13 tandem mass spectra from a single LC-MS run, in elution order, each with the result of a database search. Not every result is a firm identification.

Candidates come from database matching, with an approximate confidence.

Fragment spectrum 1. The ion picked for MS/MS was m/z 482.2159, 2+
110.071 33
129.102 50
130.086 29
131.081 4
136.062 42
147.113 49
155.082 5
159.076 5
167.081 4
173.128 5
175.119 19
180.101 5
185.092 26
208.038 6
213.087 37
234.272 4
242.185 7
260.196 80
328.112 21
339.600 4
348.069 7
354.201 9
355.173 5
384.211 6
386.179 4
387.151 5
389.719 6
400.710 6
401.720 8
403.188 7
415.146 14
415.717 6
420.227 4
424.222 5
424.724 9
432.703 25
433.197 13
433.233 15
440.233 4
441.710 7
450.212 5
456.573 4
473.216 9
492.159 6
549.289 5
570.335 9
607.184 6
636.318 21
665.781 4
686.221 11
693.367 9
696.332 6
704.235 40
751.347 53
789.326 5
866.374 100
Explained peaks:
147.113 → y1 +K
260.196 → y2 +I
549.289 → y5 +SSD
636.318 → y6 +S
751.347 → y7 +D
866.374 → y8 +D
213.087 → b2 +PD
328.112 → b3 +D
415.146 → b4 +S
704.235 → b7 +SSD
129.102 → y1-H2O
130.086 → y1-NH3
242.185 → y2-H2O
686.221 → b7-H2O
185.092 → a2
387.151 → a4
473.216 → p-H2O++
Peptide call: PDDSSSDIK
Assignment confidence: 99%
PTMs: none | Theoretical neutral mass: 962.4193 Da | Matched intensity: 62% | Termini: one end was not made by the enzyme

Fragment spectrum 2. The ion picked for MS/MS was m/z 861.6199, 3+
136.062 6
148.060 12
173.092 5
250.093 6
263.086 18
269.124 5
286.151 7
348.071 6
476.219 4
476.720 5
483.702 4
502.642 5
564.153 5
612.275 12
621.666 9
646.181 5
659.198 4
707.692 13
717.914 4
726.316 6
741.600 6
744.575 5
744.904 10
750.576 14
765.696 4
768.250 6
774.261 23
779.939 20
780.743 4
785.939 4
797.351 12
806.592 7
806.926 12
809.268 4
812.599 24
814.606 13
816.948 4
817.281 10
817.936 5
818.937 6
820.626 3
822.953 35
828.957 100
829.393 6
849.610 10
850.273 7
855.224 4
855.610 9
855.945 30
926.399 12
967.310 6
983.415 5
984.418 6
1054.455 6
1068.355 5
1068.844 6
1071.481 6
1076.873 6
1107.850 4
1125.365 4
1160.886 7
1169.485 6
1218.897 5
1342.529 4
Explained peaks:
148.060 → y1 +E
263.086 → y2 +D
286.151 → b2 +ER
612.275 → b5 +PND
726.316 → b6 +N
797.351 → b7 +A
926.399 → b8 +E
983.415 → b9 +G
1054.455 → b10 +A
1169.485 → b11 +D
269.124 → b2-NH3
483.702 → b9-NH3++
855.610 → p-NH3+++
855.945 → p-NH3+++ 13C
984.418 → b9 13C
Peptide call: ERPNDNAEGADGDDNS(ph)DS(ph)DNADE via the M+1 peak
Assignment confidence: 70%
Alternative assignments: ERPNDNAEGADGDDN(deam)S(ph)DS(ph)DNADE (10%); ERPNDNAEGADGDDNS(ph)DS(ph)DN(deam)ADE (10%)
The extra dalton could be deamidation or an isotope peak.

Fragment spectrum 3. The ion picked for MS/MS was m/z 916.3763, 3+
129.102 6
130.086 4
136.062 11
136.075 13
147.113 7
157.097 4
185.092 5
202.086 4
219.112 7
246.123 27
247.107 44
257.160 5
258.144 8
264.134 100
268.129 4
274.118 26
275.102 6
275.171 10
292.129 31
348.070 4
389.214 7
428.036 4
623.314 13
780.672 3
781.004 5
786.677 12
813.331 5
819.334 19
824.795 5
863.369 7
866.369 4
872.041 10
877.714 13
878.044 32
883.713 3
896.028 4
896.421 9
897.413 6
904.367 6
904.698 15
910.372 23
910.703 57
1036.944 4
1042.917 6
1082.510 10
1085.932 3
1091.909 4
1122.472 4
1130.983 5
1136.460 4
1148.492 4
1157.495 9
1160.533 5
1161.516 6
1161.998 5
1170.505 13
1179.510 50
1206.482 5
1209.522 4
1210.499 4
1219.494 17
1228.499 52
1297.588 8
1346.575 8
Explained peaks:
147.113 → y1 +K
275.171 → y2 +Q
389.214 → y3 +N
623.314 → y5 +AY
1082.510 → y10
292.129 → b2 +QY
129.102 → y1-H2O
130.086 → y1-NH3
257.160 → y2-H2O
258.144 → y2-NH3
268.129 → y4-NH3++
274.118 → b2-H2O
275.102 → b2-NH3
264.134 → a2
157.097 → int(VG)
185.092 → int(PS)
136.075 → imm Y
Peptide call: QYPST(ph)STTVEGHT(ph)DSVGTDAYNQK via the M+1 peak
Assignment confidence: 10%
Alternative assignments: QYPSTS(ph)TTVEGHT(ph)DSVGTDAYNQK via the M+1 peak (5%); QYPS(ph)TSTTVEGHT(ph)DSVGTDAYNQK via the M+1 peak (5%); QYPST(ph)STTVEGHTDS(ph)VGTDAYNQK via the M+1 peak (5%)
Too few site-determining ions to place the modification firmly.

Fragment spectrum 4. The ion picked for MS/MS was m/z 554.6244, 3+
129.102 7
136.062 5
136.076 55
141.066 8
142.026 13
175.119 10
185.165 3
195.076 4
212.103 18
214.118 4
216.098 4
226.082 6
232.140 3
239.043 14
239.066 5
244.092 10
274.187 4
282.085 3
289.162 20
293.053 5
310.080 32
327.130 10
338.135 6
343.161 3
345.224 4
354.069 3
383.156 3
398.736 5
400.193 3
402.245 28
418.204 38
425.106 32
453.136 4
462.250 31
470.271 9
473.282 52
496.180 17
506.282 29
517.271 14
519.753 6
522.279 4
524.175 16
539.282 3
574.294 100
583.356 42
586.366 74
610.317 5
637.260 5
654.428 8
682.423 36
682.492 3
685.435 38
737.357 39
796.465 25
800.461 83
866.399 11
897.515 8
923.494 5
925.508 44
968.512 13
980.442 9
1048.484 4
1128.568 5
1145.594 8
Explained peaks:
175.119 → y1 +R
232.140 → y2 +G
289.162 → y3 +G
418.204 → y4 +E
517.271 → y5 +V
574.294 → y6 +G
737.357 → y7 +Y
866.399 → y8 +E
980.442 → y9 +N
470.271 → b4
583.356 → b5 +L
682.423 → b6 +V
796.465 → b7 +N
398.736 → b7++
925.508 → b8 +E
1145.594 → b10 +YG
400.193 → y4-H2O
1128.568 → b10-NH3
654.428 → a6
897.515 → a8
214.118 → int(VN)
216.098 → int(NE-CO)
226.082 → int(NE-H2O)
244.092 → int(NE)
343.161 → int(VNE)
136.076 → imm Y
Peptide call: VRDVLVNEYGVEGGR
Assignment confidence: 99%
PTMs: none | Theoretical neutral mass: 1660.8533 Da | Matched intensity: 46% | Termini: one end was not made by the enzyme

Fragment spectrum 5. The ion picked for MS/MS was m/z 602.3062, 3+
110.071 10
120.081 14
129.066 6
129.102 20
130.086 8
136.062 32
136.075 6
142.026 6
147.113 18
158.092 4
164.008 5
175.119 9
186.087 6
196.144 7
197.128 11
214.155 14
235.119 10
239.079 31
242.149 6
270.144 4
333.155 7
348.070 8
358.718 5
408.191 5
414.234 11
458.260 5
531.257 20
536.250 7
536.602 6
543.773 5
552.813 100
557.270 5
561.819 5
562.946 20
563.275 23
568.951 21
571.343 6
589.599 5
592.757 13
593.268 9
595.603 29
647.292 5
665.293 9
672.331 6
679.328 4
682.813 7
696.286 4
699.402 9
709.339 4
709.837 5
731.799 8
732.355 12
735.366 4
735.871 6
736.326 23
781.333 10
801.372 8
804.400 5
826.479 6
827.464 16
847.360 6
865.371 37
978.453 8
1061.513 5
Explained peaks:
147.113 → y1 +K
408.191 → y3 +M(ox)N
536.250 → y4 +Q
665.293 → y5 +E
736.326 → y6 +A
865.371 → y7 +E
978.453 → y8 +I
458.260 → b4
571.343 → b5 +I
699.402 → b6 +Q
827.464 → b7 +Q
414.234 → b7++
129.102 → y1-H2O
130.086 → y1-NH3
672.331 → y6-CH4SO
801.372 → y7-CH4SO
847.360 → y7-H2O
Peptide call: TN(deam)KIIQQIEAEQM(ox)NK
Assignment confidence: 95%
PTMs: deamidation on N2 and oxidation on M13 | Theoretical neutral mass: 1803.9037 Da | Matched intensity: 27%

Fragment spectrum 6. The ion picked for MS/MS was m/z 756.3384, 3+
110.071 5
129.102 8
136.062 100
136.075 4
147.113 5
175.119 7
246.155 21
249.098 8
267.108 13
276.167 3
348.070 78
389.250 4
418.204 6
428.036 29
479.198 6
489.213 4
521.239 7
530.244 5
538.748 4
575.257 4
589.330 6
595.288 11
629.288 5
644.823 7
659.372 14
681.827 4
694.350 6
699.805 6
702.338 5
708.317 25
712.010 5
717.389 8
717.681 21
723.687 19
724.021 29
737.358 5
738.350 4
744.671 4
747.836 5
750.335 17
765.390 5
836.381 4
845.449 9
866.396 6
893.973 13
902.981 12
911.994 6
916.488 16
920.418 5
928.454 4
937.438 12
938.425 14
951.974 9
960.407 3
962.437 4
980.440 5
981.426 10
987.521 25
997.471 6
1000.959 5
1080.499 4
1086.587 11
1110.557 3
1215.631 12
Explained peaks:
175.119 → y1 +R
246.155 → y2 +A
418.204 → y4 +GD
694.350 → y6 +YL
765.390 → y7 +A
928.454 → y8 +Y
1000.959 → y17++
267.108 → b2 +EH
530.244 → b9++
997.471 → y9-H3PO4
1110.557 → y10-H3PO4
681.827 → y12-H3PO4++
951.974 → y17-H3PO4++
249.098 → b2-H2O
521.239 → b9-H2O++
738.350 → b13-H3PO4++
962.437 → b17-H3PO4++
723.687 → p-H3PO4+++
750.335 → p-H2O+++
110.071 → imm H
136.075 → imm Y
724.021 → p-H3PO4+++ 13C
Peptide call: EHSDKPLHDIS(ph)YAYLGDAR
Assignment confidence: 98%
PTMs: phosphorylation on S11 | Theoretical neutral mass: 2266.0056 Da | Matched intensity: 26%

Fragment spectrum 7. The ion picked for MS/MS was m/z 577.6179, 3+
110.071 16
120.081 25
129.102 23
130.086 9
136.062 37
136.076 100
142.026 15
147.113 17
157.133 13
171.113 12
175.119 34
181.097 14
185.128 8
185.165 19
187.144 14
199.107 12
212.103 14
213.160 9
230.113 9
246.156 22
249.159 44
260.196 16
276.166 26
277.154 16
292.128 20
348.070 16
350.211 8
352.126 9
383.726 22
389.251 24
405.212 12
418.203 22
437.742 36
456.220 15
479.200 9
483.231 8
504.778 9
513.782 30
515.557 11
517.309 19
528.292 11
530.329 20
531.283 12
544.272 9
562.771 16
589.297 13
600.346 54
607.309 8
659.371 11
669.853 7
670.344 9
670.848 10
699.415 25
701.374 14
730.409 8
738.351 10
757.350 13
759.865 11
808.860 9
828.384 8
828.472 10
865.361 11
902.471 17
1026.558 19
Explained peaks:
175.119 → y1 +R
276.166 → y2 +T
389.251 → y3 +I
517.309 → y4 +Q
562.771 → y9++
277.154 → b2 +IY
405.212 → b3 +Q
607.309 → b5 +TT
600.346 → y5-H3PO4
699.415 → y6-H3PO4
350.211 → y6-H3PO4++
1026.558 → y9-H3PO4
513.782 → y9-H3PO4++
589.297 → b5-H2O
249.159 → a2
171.113 → int(TP-CO)
181.097 → int(TP-H2O)
199.107 → int(TP)
212.103 → int(QT-H2O)
230.113 → int(QT)
292.128 → int(YQ)
136.076 → imm Y
Peptide call: IYQTTPTEVT(ph)QITR
Assignment confidence: 99%
PTMs: phosphorylation on T10 | Theoretical neutral mass: 1729.8288 Da | Matched intensity: 47%

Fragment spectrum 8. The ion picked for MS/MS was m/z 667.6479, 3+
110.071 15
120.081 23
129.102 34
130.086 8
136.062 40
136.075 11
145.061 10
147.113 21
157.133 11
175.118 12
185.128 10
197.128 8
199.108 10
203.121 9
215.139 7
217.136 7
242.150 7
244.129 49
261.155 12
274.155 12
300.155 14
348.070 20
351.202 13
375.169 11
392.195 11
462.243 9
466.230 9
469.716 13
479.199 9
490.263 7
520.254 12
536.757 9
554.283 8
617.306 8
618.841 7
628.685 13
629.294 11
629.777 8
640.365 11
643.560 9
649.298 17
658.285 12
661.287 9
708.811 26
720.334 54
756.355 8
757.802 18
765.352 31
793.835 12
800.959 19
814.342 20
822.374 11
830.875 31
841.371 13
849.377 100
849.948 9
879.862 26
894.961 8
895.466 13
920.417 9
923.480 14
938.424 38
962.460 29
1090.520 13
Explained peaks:
147.113 → y1 +K
261.155 → y2 +N
392.195 → y3 +M
520.254 → y4 +Q
649.298 → y5 +E
720.334 → y6 +A
849.377 → y7 +E
962.460 → y8 +I
1090.520 → y9 +Q
129.102 → y1-H2O
130.086 → y1-NH3
244.129 → y2-NH3
375.169 → y3-NH3
536.757 → y9-H2O++
Peptide call: MT(ph)NKIIQQIEAEQMNK via the M+2 peak
Assignment confidence: 45%
Alternative assignments: MT(ph)N(deam)KIIQQIEAEQMNK via the M+1 peak (40%); MT(ph)NKIIQ(deam)QIEAEQMNK via the M+1 peak (10%)
The extra dalton could be deamidation or an isotope peak.

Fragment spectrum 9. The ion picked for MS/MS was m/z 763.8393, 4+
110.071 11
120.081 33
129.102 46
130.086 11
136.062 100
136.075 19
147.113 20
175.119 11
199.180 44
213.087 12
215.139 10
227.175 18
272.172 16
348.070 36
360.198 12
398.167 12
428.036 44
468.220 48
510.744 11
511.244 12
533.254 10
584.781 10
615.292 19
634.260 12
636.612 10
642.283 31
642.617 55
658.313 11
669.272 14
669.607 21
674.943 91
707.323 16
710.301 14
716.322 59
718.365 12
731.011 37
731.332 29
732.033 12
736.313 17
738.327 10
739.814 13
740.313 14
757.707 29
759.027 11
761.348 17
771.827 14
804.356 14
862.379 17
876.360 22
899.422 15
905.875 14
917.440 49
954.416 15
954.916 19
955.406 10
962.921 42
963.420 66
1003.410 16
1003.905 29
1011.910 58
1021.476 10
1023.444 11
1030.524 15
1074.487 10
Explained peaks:
175.119 → y1 +R
360.198 → y4 +GAG
718.365 → y7 +MNL
739.814 → y14++
905.875 → y17++ +GQM(ox)
1011.910 → y19++ +PD
674.943 → y19+++
227.175 → b2 +LI
761.348 → b8
917.440 → b10 +VG
1030.524 → b11 +L
962.921 → y19-H3PO4++
899.422 → b10-H2O
199.180 → a2
398.167 → int(PDGQ)
110.071 → imm H
740.313 → y14++ 13C
963.420 → y19-H3PO4++ 13C
Peptide call: LISGSGMDVGLPDGQM(ox)GNS(ph)EVGHMNLGAGR
Assignment confidence: 90%
PTMs: oxidation on M16 and phosphorylation on S19 | Theoretical neutral mass: 3051.3250 Da | Matched intensity: 33% | Termini: one end was not made by the enzyme

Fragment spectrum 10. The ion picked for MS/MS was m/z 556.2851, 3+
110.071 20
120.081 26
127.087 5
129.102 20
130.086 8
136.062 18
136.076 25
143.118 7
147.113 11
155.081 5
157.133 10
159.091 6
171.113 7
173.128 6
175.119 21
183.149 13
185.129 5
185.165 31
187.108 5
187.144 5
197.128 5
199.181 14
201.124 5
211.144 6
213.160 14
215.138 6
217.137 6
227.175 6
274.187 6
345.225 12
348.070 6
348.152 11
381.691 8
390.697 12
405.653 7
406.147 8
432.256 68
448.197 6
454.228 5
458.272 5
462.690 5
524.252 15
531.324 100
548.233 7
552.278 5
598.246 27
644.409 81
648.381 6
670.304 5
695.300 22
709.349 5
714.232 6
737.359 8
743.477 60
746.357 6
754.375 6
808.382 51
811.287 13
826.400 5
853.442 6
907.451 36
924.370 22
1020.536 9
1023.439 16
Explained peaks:
175.119 → y1 +R
274.187 → y2 +V
345.225 → y3 +A
432.256 → y4 +S
531.324 → y5 +V
644.409 → y6 +I
743.477 → y7 +V
737.359 → b13-H2O++
Peptide call: MT(ph)REDPIVIVSAVR via the M+1 peak
Assignment confidence: 99%
PTMs: phosphorylation on T2 | Theoretical neutral mass: 1664.8321 Da | Matched intensity: 36%

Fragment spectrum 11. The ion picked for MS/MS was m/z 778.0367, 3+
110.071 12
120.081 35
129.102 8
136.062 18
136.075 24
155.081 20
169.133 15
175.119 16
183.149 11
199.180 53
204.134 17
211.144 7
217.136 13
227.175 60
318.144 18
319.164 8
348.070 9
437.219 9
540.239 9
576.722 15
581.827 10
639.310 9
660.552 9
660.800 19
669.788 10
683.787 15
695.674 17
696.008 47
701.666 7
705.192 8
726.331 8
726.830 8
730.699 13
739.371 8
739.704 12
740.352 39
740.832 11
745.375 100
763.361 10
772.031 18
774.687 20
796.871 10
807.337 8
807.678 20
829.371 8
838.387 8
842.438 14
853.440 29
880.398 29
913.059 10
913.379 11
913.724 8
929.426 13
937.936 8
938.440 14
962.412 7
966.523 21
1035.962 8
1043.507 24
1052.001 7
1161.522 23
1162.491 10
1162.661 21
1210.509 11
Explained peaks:
175.119 → y1 +R
540.239 → y4 +YSD
639.310 → y5 +V
740.352 → y6 +T
853.440 → y7 +I
966.523 → y8 +I
581.827 → y10++ +PV
136.075 → imm Y
Peptide call: T(ph)QGQEPGLPT(ph)PVIITVYSDR via the M+1 peak
Assignment confidence: 85%
PTMs: phosphorylation on T1 and phosphorylation on T10 | Theoretical neutral mass: 2330.0597 Da | Matched intensity: 14%

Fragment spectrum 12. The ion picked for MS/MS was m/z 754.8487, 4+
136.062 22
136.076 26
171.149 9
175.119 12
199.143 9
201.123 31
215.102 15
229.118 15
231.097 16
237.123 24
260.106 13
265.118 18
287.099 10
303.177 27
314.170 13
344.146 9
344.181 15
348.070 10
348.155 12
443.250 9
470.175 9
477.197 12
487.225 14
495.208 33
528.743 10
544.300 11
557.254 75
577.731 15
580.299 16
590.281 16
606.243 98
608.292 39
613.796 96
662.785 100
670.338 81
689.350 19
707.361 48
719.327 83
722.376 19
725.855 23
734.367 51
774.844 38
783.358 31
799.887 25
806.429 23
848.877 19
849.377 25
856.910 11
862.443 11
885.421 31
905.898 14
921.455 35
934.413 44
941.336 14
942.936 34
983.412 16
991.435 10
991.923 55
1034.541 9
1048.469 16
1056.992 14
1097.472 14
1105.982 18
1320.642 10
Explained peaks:
175.119 → y1 +R
303.177 → y2 +Q
470.175 → y3 +S(ph)
941.336 → y8
577.731 → y10++ +GR
606.243 → y11++ +G
662.785 → y12++ +L
719.327 → y13++ +L
783.358 → y14++ +Q
848.877 → y15++ +M
905.898 → y16++ +N
934.413 → y17++ +G
991.923 → y18++ +N(deam)
1048.469 → y19++ +I
1105.982 → y20++ +D
265.118 → b2 +YT
495.208 → b4 +TE
608.292 → b5 +I
707.361 → b6 +V
806.429 → b7 +V
921.455 → b8 +D
1034.541 → b9 +I
1320.642 → b12 +N(deam)GN
487.225 → y4-H3PO4
528.743 → y10-H3PO4++
557.254 → y11-H3PO4++
613.796 → y12-H3PO4++
670.338 → y13-H3PO4++
734.367 → y14-H3PO4++
774.844 → y14-NH3++
799.887 → y15-H3PO4++
856.910 → y16-H3PO4++
885.421 → y17-H3PO4++
942.936 → y18-H3PO4++
983.412 → y18-NH3++
1056.992 → y20-H3PO4++
1097.472 → y20-NH3++
348.155 → b3-H2O
477.197 → b4-H2O
590.281 → b5-H2O
689.350 → b6-H2O
237.123 → a2
580.299 → a5
171.149 → int(VV-CO)
199.143 → int(VV)
201.123 → int(DI-CO)
215.102 → int(VD)
229.118 → int(DI)
231.097 → int(TE)
260.106 → int(MQ)
287.099 → int(N(deam)GN)
314.170 → int(VVD)
344.146 → int(DIN(deam))
344.181 → int(TEI)
443.250 → int(TEIV)
136.076 → imm Y
849.377 → y15++ 13C
Peptide call: YTTEIVVDIN(deam)GNMQLLGGRPSGDDS(ph)QR
Assignment confidence: 90%
PTMs: deamidation on N10 and phosphorylation on S25 | Theoretical neutral mass: 3015.3645 Da | Matched intensity: 94%

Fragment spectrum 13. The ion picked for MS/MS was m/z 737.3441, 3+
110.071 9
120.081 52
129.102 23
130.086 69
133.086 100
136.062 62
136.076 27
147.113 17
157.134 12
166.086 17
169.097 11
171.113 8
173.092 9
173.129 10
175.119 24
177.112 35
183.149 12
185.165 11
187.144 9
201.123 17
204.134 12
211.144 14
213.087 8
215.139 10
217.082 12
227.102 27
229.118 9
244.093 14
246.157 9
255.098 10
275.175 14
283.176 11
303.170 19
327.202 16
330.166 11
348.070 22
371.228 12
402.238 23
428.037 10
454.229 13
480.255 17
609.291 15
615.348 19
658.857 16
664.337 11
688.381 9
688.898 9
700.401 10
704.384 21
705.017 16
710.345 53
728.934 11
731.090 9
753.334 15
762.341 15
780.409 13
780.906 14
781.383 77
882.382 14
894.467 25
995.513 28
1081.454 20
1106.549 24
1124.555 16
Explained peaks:
175.119 → y1 +R
246.157 → y2 +A
480.255 → y4 +YA
710.345 → y6 +TE
781.383 → y7 +A
894.467 → y8 +L
995.513 → y9 +T
1124.555 → y10 +E
1106.549 → y10-H2O
780.409 → y15-H3PO4++
120.081 → imm F
136.076 → imm Y
780.906 → y15-H3PO4++ 13C
Peptide call: MSAFDPAT(ph)ALETLATEYAAR via the M+1 peak
Assignment confidence: 80%
Alternative assignments: MS(ph)AFDPATALETLATEYAAR via the M+1 peak (20%)
Too few site-determining ions to place the modification firmly.

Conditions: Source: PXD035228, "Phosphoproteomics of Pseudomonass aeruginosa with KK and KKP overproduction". Taxon: Pseudomonas aeruginosa PAO1. For digestion, trypsin was used. The instrument was Q Exactive HF, and the fragmentation method was HCD.